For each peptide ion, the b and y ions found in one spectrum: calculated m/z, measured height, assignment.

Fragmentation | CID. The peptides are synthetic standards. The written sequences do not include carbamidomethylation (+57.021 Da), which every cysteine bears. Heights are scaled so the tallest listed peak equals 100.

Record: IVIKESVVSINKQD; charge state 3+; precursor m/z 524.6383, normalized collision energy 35
213.16 14 b2
262.10 3 y2
309.17 6 y5²⁺
326.24 4 b3
335.71 2 b6²⁺
352.68 33 y6²⁺
385.24 9 b7²⁺
390.20 7 y3
402.22 38 y7²⁺
434.78 39 b8²⁺
451.75 5 y8²⁺
454.34 4 b4
478.29 26 b9²⁺
495.27 3 y9²⁺
504.24 62 y4
534.84 5 b10²⁺
559.79 1 y10²⁺
583.38 3 b5
591.86 8 b11²⁺
617.33 24 y5
623.84 3 y11²⁺
655.91 12 b12²⁺
670.41 7 b6
680.38 75 y12²⁺
704.36 69 y6
719.94 100 b13²⁺
729.91 5 y13²⁺
769.48 60 b7
803.43 10 y7
868.55 30 b8
955.58 9 b9

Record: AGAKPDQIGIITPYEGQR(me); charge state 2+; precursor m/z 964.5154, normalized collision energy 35
328.20 3 b4
374.21 7 y3
425.25 1 b5
503.26 2 y4
540.28 17 b6
666.32 2 y5
668.34 6 b7
752.39 3 y13²⁺
763.37 49 y6
781.42 31 b8
800.92 7 y14²⁺
838.44 8 b9
864.42 65 y7
864.97 13 y15²⁺
900.49 29 y16²⁺
929.00 3 y17²⁺
951.53 17 b10
977.51 39 y8
1064.61 35 b11
1090.59 11 y9
1147.61 100 y10
1165.66 22 b12
1260.69 24 y11
1262.71 1 b13
1388.75 32 y12
1425.77 3 b14
1503.78 3 y13
1554.82 7 b15
1600.83 89 y14
1739.90 3 b17

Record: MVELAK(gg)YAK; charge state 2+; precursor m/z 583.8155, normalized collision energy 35
218.15 4 y2
231.12 25 b2
360.16 28 b3
381.21 23 y3
468.76 17 y7²⁺
473.24 16 b4
510.76 4 b8²⁺
518.30 14 y8²⁺
544.28 14 b5
623.35 34 y4
694.39 54 y5
786.42 16 b6
807.47 43 y6
936.51 100 y7
949.48 10 b7
1020.52 20 b8
1035.58 7 y8

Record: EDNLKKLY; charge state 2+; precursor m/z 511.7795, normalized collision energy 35
182.08 28 y1
245.08 5 b2
295.17 25 y2
332.72 2 y5²⁺
359.12 11 b3
389.74 100 y6²⁺
421.24 50 b7²⁺
423.26 28 y3
447.26 47 y7²⁺
472.20 17 b4
551.36 39 y4
600.30 3 b5
664.44 11 y5
728.39 22 b6
778.48 11 y6
841.48 30 b7

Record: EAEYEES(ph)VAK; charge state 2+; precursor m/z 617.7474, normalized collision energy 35
201.09 5 b2
218.15 20 y2
317.22 6 y3
330.13 12 b3
371.65 2 y6²⁺
453.19 32 y7²⁺
484.22 72 y4
493.19 9 b4
517.71 35 y8²⁺
553.23 11 y9²⁺
742.30 88 y6
751.28 4 b6
905.37 100 y7
1017.34 4 b8
1034.41 19 y8
1088.38 8 b9

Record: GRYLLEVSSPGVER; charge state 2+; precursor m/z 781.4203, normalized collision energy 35
304.16 2 y2
366.19 2 y7²⁺
377.19 4 b3
403.23 2 y3
416.24 2 b7²⁺
460.25 6 y4
480.24 2 y9²⁺
490.28 7 b4
557.30 41 y5
580.31 3 b11²⁺
593.33 1 y11²⁺
603.36 17 b5
629.84 3 b12²⁺
644.34 26 y6
694.36 2 b13²⁺
731.37 53 y7
732.40 91 b6
752.91 7 y13²⁺
830.44 100 y8
831.47 61 b7
918.50 15 b8
959.48 59 y9
1005.54 36 b9
1072.56 44 y10
1102.59 2 b10
1159.61 10 b11
1185.65 22 y11
1258.68 15 b12
1348.71 41 y12
1387.72 49 b13

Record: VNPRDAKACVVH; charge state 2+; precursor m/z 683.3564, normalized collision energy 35
214.12 4 b2
255.15 7 y2
354.21 4 y3
426.74 1 b8²⁺
450.22 6 y8²⁺
467.27 6 b4
506.75 4 b9²⁺
514.24 7 y4
528.27 1 y9²⁺
556.29 9 b10²⁺
576.80 33 y10²⁺
582.30 16 b5
585.28 10 y5
605.82 28 b11²⁺
633.82 5 y11²⁺
653.34 13 b6
781.43 18 b7
784.41 9 y7
852.47 6 b8
899.44 3 y8
1012.50 3 b9
1111.57 27 b10
1152.59 3 y10
1210.64 100 b11

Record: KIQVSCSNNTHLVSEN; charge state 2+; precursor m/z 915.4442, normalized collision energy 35
349.14 3 y3
370.24 3 b3
448.20 3 y4
457.22 1 y8²⁺
469.31 7 b4
514.24 2 y9²⁺
556.35 6 b5
557.76 2 y10²⁺
561.29 6 y5
566.77 3 b10²⁺
635.30 19 b11²⁺
637.78 2 y11²⁺
681.29 3 y12²⁺
691.85 53 b12²⁺
698.35 13 y6
716.38 11 b6
741.38 100 b13²⁺
784.90 18 b14²⁺
794.85 2 y14²⁺
799.39 5 y7
803.41 4 b7
849.42 41 b15²⁺
851.40 13 y15²⁺
1027.48 3 y9
1031.49 6 b9
1114.51 7 y10
1132.54 10 b10
1269.60 17 b11
1274.54 5 y11
1361.58 16 y12
1382.68 16 b12
1460.64 6 y13
1481.75 5 b13
1588.70 2 y14

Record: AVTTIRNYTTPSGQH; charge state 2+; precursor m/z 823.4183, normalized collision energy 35
341.16 4 y3
428.19 3 y4
525.24 64 y5
580.78 2 y10²⁺
626.29 16 y6
637.32 2 y11²⁺
642.39 9 b6
687.84 8 y12²⁺
727.34 11 y7
738.37 20 y13²⁺
745.88 4 b14²⁺
756.44 6 b7
787.90 2 y14²⁺
890.40 5 y8
919.50 16 b8
1004.44 7 y9
1020.55 24 b9
1121.59 100 b10
1160.54 8 y10
1273.63 2 y11
1305.68 8 b12
1362.70 6 b13
1374.68 1 y12
1475.72 2 y13
1490.76 42 b14